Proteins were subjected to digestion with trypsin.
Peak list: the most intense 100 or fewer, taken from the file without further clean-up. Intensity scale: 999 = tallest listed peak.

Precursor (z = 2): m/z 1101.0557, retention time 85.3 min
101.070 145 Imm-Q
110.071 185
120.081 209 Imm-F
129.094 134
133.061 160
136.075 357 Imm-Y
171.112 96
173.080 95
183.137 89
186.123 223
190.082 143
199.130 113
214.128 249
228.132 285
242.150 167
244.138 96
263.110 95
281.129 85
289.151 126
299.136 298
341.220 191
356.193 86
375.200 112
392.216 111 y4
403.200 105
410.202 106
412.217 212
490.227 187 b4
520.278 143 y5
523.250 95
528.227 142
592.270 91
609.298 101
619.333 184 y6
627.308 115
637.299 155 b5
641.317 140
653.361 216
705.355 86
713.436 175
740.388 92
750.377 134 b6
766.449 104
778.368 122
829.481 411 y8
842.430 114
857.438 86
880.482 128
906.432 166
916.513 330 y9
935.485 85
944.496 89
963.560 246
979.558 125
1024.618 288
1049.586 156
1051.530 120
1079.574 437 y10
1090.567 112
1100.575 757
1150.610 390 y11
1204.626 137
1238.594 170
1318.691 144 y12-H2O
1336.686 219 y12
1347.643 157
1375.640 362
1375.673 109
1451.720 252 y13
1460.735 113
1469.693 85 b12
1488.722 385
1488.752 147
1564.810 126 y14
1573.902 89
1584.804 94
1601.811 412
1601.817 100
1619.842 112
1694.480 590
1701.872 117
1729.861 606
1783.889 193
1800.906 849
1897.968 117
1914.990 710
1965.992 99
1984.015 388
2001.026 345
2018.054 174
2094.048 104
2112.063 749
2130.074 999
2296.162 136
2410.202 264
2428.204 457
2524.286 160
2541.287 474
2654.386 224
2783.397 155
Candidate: FDINFLDWAYSPIVQSGTK
Reliability: fairly high
Modifications: none
Molecular formula: C104H149N23O30
Monoisotopic mass: 2200.0841 Da
Share of listed intensity explained: 19%
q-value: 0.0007
Order not fixed by the main ion series: F1-N4, S16-K19